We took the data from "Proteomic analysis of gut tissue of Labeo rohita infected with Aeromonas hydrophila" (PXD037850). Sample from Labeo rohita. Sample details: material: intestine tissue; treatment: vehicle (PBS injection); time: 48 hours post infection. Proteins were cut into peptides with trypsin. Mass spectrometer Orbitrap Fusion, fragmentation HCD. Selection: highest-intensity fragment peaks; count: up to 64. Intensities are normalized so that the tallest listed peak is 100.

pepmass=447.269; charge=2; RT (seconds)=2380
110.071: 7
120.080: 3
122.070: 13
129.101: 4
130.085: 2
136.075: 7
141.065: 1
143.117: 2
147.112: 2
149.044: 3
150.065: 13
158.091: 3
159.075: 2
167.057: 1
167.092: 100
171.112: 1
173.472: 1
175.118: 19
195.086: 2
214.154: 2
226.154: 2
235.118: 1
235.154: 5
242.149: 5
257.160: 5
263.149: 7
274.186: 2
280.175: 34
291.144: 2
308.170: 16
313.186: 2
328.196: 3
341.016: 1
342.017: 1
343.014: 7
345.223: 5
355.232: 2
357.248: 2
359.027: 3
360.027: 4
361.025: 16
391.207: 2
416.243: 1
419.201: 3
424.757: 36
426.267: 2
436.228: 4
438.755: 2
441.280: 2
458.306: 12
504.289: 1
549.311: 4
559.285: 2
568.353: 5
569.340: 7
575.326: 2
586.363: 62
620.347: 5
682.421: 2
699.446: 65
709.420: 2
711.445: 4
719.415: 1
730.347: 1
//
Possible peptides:
* H(+57.02)LQLAVR (prob. 55%)
* (+57.02)-HLQLAVR (prob. 35%)
Too few site-determining ions to place the modification firmly.
Peak identities, taking the likeliest candidate: 110.07 is Imm-H, 143.12 is AV-CO internal, 158.09 is y1-NH3+, 167.09 is a1+, 171.11 is AV internal, 175.12 is y1+, 214.15 is LQ-CO internal, 242.15 is LQ internal, 257.16 is y2-NH3+, 274.19 is y2+, 280.18 is a2+, 308.17 is b2+, 313.19 is QLA internal, 328.20 is y3-NH3+, 345.22 is y3+, 355.23 is LQL internal, 419.20 is b3-NH3+, 426.27 is LQLA internal, 436.23 is b3+, 438.76 is parent-NH3++, 441.28 is y4-NH3+, 458.31 is y4+, 549.31 is b4+, 569.34 is y5-NH3+, 586.36 is y5+, 620.35 is b5+, 682.42 is y6-NH3+, 699.45 is y6+, 719.42 is b6+